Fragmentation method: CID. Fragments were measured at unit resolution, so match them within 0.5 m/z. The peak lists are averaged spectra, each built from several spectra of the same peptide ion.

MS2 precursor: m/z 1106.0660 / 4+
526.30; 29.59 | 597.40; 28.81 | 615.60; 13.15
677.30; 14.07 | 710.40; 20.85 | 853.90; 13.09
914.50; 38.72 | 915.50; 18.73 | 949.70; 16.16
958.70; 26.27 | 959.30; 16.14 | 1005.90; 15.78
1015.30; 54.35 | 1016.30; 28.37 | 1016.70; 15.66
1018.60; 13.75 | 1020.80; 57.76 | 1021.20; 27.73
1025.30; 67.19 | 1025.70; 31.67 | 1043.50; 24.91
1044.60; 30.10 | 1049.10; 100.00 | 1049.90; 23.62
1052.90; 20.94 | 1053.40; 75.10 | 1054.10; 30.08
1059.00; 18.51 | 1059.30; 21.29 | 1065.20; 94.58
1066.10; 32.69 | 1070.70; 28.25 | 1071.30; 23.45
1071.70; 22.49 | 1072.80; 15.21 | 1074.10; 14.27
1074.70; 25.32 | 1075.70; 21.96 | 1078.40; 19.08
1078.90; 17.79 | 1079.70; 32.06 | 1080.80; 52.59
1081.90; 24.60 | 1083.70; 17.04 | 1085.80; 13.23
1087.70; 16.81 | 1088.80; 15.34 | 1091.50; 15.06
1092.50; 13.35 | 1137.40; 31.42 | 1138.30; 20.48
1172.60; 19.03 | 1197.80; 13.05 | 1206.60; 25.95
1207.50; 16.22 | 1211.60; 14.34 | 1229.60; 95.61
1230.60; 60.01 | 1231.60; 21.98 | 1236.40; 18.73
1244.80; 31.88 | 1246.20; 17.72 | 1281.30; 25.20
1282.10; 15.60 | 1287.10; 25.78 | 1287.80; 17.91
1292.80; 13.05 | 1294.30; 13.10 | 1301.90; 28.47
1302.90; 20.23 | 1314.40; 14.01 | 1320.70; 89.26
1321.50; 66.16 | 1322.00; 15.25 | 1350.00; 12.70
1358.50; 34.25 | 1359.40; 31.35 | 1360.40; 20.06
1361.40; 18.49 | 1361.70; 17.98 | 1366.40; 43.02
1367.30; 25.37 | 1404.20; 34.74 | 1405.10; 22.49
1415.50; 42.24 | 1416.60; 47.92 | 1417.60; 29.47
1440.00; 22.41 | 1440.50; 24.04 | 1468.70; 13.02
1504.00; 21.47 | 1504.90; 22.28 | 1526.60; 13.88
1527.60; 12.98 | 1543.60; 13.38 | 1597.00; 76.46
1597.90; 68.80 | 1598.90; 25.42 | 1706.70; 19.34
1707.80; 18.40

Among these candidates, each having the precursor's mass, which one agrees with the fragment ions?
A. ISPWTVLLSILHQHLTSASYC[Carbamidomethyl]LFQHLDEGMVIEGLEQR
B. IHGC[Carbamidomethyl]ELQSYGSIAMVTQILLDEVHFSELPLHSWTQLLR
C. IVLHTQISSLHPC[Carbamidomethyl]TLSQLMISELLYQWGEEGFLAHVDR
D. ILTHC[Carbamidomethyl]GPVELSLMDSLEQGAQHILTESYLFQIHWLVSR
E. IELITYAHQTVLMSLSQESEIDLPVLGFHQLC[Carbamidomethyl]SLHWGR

C

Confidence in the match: 99%
Explained peaks:
| m/z | ion |
|---|---|
| 526.30 | y4 |
| 597.40 | y5 |
| 615.60 | b11^2 or y11^2 |
| 710.40 | y6 |
| 914.50 | y8 |
| 915.50 | y8+i |
| 958.70 | b17^2 |
| 1015.30 | b18^2 |
| 1043.50 | y9 |
| 1065.20 | b27^3 or y27^3 |
| 1080.80 | b19^2 |
| 1137.40 | b20^2 |
| 1172.60 | y10 |
| 1211.60 | b11-H2O or y11-H2O |
| 1229.60 | y11 |
| 1230.60 | y11+i |
| 1292.80 | b23-H2O^2 |
| 1301.90 | b23^2 |
| 1320.70 | y34^3 |
| 1358.50 | b24^2 |
| 1366.40 | y35^3 |
| 1415.50 | y12 |
| 1416.60 | b37^3 |
| 1440.00 | b25^2 |
| 1468.70 | b13-H2O or y25^2 |
| 1504.00 | b26^2 |
| 1543.60 | y13 |
| 1597.00 | b27^2 or y27^2 |
| 1706.70 | y14 |
| 1707.80 | y14+i |